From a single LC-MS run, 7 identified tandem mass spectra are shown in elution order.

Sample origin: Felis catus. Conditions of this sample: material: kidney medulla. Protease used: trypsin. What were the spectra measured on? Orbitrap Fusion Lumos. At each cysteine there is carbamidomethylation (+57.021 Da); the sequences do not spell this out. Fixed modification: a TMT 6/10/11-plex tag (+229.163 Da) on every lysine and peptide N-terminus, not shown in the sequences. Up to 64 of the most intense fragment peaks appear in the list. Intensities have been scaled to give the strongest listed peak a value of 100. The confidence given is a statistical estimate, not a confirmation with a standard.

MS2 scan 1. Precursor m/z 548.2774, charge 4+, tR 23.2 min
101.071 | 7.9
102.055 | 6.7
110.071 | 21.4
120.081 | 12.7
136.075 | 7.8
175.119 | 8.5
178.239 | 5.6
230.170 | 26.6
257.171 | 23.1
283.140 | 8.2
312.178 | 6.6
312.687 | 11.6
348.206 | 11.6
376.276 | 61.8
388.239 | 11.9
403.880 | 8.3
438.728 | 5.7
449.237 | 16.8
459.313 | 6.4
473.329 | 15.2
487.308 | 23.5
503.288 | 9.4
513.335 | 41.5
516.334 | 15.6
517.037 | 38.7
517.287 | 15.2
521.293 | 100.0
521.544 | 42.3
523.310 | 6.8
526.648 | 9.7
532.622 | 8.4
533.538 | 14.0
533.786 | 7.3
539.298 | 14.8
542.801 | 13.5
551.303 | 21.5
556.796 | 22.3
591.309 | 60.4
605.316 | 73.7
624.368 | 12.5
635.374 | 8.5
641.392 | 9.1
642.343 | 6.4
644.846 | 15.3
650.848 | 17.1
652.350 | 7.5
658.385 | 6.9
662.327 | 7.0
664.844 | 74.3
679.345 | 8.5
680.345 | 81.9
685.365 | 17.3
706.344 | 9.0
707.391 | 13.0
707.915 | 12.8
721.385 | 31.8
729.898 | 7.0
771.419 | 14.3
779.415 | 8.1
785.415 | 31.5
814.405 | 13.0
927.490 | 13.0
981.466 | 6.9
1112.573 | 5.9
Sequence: ASYEVSDPGQLEHVHHR
Estimated confidence: high
Chemical formula: C92[13C]4H145N28[15N]O30 | Precursor mass error: -0.5 ppm | Cleavages seen: 12 of 16 | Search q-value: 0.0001 | Order not shown by the fragments: A1-S2, S6-D7, G9-Q10, H13-V14
Fragment matches:
y1+: 175.119
y2+: 312.178
y3+: 449.237
y5+: 685.365
y6+: 814.405
y7+: 927.490
y9+: 1112.573
y10++: 605.316
y10+++: 403.880
y12++: 706.344
b2+: 388.239
b3+: 551.303
b4+: 680.345
b5+: 779.415
b7+: 981.466
a3+: 523.310
a4+: 652.350
int PGQ: 283.140
int PGQLEH: 662.327
imm. Q: 101.071
imm. E: 102.055
imm. H: 110.071
imm. Y: 136.075
intact tag: 230.170

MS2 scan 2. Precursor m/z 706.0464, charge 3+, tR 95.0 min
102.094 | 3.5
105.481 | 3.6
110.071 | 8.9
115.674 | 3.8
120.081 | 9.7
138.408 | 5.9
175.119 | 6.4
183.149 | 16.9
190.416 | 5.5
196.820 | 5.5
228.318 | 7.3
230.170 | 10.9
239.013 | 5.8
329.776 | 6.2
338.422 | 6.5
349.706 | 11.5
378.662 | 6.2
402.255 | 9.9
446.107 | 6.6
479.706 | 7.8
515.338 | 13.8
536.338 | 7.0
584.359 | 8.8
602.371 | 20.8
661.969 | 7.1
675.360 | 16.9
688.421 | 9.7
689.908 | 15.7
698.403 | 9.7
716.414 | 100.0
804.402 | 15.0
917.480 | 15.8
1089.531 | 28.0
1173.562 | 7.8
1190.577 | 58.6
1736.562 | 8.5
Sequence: ATISNPITGDLETVHYR
Estimated confidence: high
Chemical formula: C90[13C]4H151N24[15N]O30 | Precursor mass error: +0.5 ppm | Cleavages seen: 10 of 16 | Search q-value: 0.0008 | Order not shown by the fragments: A1-T2, P6-I7, G9-D10, T13-Y16
Fragment matches:
y1+: 175.119
y5+: 675.360
y6+: 804.402
y7+: 917.480
y9+: 1089.531
y10+: 1190.577
b2+: 402.255
b3+: 515.338
b4+: 602.371
b5+: 716.414
y10-NH3+: 1173.562
b4-H2O+: 584.359
b5-H2O+: 698.403
a5+: 688.421
imm. H: 110.071
intact tag: 230.170

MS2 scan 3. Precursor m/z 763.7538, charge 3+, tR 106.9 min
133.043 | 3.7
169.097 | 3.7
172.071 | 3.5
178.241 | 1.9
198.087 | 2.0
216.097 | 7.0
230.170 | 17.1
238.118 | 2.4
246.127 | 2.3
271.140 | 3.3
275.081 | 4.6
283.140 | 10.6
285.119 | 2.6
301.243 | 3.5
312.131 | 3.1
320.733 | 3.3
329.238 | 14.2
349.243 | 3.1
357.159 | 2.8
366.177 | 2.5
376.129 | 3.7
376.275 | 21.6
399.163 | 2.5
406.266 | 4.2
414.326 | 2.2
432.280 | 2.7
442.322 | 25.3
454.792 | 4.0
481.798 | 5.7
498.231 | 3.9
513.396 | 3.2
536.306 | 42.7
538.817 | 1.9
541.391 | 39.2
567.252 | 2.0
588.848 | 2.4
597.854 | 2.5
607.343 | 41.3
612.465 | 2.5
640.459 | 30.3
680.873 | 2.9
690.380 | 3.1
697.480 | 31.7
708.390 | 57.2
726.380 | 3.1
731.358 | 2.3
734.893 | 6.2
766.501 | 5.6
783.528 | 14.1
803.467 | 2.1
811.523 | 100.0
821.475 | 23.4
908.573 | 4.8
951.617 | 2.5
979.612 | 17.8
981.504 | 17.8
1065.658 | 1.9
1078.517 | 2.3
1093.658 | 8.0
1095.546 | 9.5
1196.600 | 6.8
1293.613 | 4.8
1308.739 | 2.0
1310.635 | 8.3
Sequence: VIVVGNPANTNCLTACK
Estimated confidence: high
Chemical formula: C92[13C]8H171N25[15N]2O29S2 | Precursor mass error: +0.4 ppm | Cleavages seen: 16 of 16 | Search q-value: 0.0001 | Order not shown by the fragments: none
Fragment matches:
y1+: 376.275
y2+: 536.306
y3+: 607.343
y4+: 708.390
y5+: 821.475
y6+: 981.504
y7+: 1095.546
y8+: 1196.600
y9+: 1310.635
b1+: 329.238
b2+: 442.322
b3+: 541.391
b4+: 640.459
b5+: 697.480
b6+: 811.523
b7+: 908.573
b8+: 979.612
b9+: 1093.658
b11+: 1308.739
y4-H2O+: 690.380
y5-H2O+: 803.467
y7-NH3+: 1078.517
y9-NH3+: 1293.613
y11-NH3++: 731.358
a1+: 301.243
a2+: 414.326
a3+: 513.396
a4+: 612.465
a6+: 783.528
a8+: 951.617
a9+: 1065.658
int PA: 169.097
int GN: 172.071
int NT-H2O: 198.087
int NT: 216.097
int VGN: 271.140
int NC: 275.081
int NPA: 283.140
int TNC: 376.129
int PANTN: 498.231
imm. C(cam): 133.043
intact tag: 230.170

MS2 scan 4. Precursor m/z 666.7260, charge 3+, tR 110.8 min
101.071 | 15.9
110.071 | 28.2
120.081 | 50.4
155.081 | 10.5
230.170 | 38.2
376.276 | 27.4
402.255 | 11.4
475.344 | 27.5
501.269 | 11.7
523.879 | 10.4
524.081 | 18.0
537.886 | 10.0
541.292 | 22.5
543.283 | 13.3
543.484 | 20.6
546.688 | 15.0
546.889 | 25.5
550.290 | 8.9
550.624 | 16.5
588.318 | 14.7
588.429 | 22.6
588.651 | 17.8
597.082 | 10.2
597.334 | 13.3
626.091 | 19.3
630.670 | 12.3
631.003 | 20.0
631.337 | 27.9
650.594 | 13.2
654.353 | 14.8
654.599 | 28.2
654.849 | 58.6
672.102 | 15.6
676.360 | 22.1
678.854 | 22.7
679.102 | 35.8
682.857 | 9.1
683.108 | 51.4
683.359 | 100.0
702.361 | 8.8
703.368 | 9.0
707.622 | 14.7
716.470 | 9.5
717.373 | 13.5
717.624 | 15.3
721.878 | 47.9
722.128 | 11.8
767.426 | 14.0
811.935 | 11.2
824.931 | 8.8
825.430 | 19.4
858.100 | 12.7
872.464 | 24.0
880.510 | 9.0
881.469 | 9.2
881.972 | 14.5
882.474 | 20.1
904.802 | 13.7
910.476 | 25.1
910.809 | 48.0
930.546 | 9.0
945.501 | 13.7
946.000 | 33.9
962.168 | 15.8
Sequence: ATPGPGGLSGGESLLVK
Estimated confidence: fairly high
Chemical formula: C83[13C]8H154N20[15N]2O27 | Precursor mass error: -0.1 ppm | Cleavages seen: 6 of 16 | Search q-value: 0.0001 | Order not shown by the fragments: A1-T2, P3-G7, S9-L14
Fragment matches:
y1+: 376.276
y2+: 475.344
y3+: 588.429
b2+: 402.255
b7+: 767.426
b8+: 880.510
intact tag: 230.170

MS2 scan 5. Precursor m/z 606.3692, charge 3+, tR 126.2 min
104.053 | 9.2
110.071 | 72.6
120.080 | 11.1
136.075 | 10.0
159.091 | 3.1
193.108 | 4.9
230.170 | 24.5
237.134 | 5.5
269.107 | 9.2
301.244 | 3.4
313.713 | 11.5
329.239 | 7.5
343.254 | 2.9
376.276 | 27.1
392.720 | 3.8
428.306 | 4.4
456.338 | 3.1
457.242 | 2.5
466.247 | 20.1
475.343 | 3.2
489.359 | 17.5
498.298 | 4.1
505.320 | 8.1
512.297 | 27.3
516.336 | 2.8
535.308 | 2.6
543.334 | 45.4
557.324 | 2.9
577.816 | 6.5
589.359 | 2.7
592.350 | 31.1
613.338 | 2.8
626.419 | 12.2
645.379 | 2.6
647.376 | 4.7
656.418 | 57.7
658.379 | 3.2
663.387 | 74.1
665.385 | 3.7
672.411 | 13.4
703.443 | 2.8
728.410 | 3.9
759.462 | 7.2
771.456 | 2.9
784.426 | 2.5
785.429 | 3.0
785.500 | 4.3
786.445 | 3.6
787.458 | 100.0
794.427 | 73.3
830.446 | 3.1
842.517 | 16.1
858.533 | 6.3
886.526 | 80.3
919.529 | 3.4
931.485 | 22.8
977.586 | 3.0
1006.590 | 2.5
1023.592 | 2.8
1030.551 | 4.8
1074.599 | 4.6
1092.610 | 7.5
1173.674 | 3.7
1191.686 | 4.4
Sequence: LLTDLGYSVHIK
Estimated confidence: high
Chemical formula: C79[13C]8H143N17[15N]2O22 | Precursor mass error: -0.4 ppm | Cleavages seen: 9 of 11 | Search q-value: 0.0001 | Order not shown by the fragments: T3-D4, Y7-S8
Fragment matches:
y1+: 376.276
y2+: 489.359
y3+: 626.419
y3++: 313.713
b1+: 343.254
b2+: 456.338
b4+: 672.411
b5+: 785.500
b6+: 842.517
b8+: 1092.610
b9+: 1191.686
b8-H2O+: 1074.599
b9-H2O+: 1173.674
imm. H: 110.071
imm. Y: 136.075
intact tag: 230.170

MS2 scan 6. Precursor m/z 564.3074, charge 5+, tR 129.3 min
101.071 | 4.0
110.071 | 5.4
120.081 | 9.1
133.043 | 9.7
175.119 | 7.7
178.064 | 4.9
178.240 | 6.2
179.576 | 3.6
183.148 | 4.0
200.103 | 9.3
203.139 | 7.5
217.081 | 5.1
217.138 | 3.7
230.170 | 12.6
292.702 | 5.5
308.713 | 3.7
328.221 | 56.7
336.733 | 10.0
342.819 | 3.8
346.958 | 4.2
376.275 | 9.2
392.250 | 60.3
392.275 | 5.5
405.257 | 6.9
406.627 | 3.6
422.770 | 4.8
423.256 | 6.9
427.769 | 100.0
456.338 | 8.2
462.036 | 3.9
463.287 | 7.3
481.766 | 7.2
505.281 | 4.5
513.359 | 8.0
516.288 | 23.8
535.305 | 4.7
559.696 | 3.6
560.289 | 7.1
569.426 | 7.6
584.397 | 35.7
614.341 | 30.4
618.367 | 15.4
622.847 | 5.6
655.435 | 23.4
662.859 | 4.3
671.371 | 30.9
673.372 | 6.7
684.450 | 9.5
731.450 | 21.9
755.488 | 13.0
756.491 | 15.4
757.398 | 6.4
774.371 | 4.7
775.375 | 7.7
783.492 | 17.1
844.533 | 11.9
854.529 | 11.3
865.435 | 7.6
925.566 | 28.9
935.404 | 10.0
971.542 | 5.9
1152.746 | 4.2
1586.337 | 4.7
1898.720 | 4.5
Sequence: STSIIIMLTDGDPNVGESRPEK
Estimated confidence: high
Chemical formula: C115[13C]8H207N29[15N]2O41S | Precursor mass error: +0.4 ppm | Cleavages seen: 11 of 21 | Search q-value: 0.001 | Order not shown by the fragments: S1-S3, M7-L8, T9-D10, G11-D12, N14-V15, G16-E17, S18-E21
Fragment matches:
y1+: 376.275
y5++: 423.256
y7++: 516.288
y9++: 622.847
y10++: 671.371
y12++: 757.398
y14++: 865.435
b3+: 505.281
b4+: 618.367
b5+: 731.450
b6+: 844.533
y9-NH3++: 614.341
y10-NH3++: 662.859
intact tag: 230.170
Further peaks fit a co-eluting peptide: LVAAAQAALA (2+), giving y2+ 203.139, b3+ 513.359, b4+ 584.397, b5+ 655.435, b6+ 783.492, b7+ 854.529, b8+ 925.566

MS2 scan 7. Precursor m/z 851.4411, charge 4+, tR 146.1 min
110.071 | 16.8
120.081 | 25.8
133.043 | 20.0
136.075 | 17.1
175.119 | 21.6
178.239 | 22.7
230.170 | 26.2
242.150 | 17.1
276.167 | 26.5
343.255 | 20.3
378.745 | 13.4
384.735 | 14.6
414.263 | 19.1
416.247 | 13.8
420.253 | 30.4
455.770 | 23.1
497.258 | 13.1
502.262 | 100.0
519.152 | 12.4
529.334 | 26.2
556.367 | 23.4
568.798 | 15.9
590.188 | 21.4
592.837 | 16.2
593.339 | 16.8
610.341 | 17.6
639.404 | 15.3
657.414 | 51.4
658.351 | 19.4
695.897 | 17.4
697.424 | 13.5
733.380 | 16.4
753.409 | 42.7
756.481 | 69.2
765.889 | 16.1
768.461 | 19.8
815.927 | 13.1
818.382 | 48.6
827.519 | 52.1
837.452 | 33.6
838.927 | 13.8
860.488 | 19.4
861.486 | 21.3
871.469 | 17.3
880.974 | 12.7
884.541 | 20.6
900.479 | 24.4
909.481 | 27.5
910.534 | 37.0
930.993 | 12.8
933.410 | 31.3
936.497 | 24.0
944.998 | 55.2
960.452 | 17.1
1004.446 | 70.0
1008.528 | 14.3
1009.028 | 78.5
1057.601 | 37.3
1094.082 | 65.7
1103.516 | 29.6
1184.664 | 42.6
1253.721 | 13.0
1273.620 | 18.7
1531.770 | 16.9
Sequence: WLPAAAAFPVHDPASGAQLGLVADCGVPETR
Estimated confidence: high
Chemical formula: C150[13C]4H237N40[15N]O44S | Precursor mass error: -1.2 ppm | Cleavages seen: 24 of 30 | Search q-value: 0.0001 | Order not shown by the fragments: P3-A4, P9-V10, P13-A14, G26-V27, P28-E29
Fragment matches:
y1+: 175.119
y2+: 276.167
y4+: 502.262
y6+: 658.351
y7+: 818.382
y8+: 933.410
y9+: 1004.446
y10+: 1103.516
y12+: 1273.620
b1+: 416.247
b2+: 529.334
b4+: 697.424
b5+: 768.461
b7+: 910.534
b8+: 1057.601
b10+: 1253.721
b11++: 695.897
b12++: 753.409
b14++: 837.452
b15++: 880.974
b16++: 909.481
b17++: 944.998
b18++: 1009.028
b20++: 1094.082
b16-H2O++: 900.479
int QL: 242.150
imm. H: 110.071
imm. F: 120.081
imm. C(cam): 133.043
intact tag: 230.170